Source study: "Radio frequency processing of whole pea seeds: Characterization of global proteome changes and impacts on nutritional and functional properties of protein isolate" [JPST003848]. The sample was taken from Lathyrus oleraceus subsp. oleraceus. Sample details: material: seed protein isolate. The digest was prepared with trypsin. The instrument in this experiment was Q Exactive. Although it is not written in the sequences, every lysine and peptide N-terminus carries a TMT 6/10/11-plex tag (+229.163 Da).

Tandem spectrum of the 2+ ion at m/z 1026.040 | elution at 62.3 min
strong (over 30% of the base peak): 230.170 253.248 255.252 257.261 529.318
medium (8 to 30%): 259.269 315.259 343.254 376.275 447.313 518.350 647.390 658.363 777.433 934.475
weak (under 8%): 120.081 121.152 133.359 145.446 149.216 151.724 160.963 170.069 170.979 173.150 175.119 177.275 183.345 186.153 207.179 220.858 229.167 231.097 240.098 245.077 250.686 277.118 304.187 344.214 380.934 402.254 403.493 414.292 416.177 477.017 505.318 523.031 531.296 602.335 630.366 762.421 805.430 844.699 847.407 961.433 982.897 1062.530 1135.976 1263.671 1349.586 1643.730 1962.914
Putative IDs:
1) LADEFEQQVDEAAK, 99%
Backbone bonds with an ion: 12 of 13
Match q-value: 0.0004
Observed mass: 2050.065 Da
Ions assigned:
120.081: immonium F
230.170: whole tag
315.259: a1
343.254: b1
376.275: y1
414.292: b2
447.313: y2
518.350: y3
529.318: b3
630.366: y4-17
647.390: y4
658.363: b4
762.421: y5
777.433: a5
805.430: b5
934.475: b6
1062.530: b7